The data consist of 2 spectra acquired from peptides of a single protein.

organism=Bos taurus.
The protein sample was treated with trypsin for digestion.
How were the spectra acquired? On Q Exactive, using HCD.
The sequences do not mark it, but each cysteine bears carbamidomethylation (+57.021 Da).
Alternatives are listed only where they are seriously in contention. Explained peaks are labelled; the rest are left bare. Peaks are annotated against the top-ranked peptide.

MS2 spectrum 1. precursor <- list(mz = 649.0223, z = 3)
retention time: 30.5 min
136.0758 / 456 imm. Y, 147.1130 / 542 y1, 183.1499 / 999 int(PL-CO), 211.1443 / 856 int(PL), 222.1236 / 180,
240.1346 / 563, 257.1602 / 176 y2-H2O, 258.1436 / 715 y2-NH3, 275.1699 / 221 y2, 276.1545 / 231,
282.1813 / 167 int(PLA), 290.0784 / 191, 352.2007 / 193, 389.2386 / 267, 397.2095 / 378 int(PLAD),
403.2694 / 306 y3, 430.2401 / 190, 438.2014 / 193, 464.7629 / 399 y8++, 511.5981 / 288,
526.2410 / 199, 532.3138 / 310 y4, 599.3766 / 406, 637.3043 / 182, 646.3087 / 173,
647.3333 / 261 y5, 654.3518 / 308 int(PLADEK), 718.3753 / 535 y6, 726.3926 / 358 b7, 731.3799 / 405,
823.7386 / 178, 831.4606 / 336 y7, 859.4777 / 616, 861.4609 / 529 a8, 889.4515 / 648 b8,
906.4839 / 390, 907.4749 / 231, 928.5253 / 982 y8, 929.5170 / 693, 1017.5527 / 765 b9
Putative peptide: GTPSRNLYKPLADEKQK
Certainty: high, 99%

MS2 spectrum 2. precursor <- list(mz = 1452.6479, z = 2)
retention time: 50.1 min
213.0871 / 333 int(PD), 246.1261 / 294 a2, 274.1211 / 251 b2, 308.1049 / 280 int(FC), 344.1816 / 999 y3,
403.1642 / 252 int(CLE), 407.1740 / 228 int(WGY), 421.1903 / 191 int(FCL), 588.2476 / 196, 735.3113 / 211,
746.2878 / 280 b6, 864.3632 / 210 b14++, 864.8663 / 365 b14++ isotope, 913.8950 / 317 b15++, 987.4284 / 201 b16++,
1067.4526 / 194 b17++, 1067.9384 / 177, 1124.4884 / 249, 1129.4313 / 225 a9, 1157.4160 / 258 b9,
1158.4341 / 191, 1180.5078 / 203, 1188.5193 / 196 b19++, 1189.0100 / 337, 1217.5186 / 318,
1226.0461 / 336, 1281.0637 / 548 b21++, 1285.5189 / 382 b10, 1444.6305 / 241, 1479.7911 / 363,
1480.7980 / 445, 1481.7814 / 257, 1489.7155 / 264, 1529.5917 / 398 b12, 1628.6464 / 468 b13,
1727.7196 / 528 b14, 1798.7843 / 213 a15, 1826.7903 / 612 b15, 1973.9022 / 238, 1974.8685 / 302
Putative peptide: SWGYHDCNHKEDVVVFCLEGQPDI
Certainty: high, 99%

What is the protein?
CD5 molecule like (CD5L, A6QNW7).

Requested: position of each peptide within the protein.
GTPSRNLYKPLADEKQK (180-196), SWGYHDCNHKEDVVVFCLEGQPDI (428-451).

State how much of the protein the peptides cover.
The coverage comes to 41 of 451 residues, or 9%.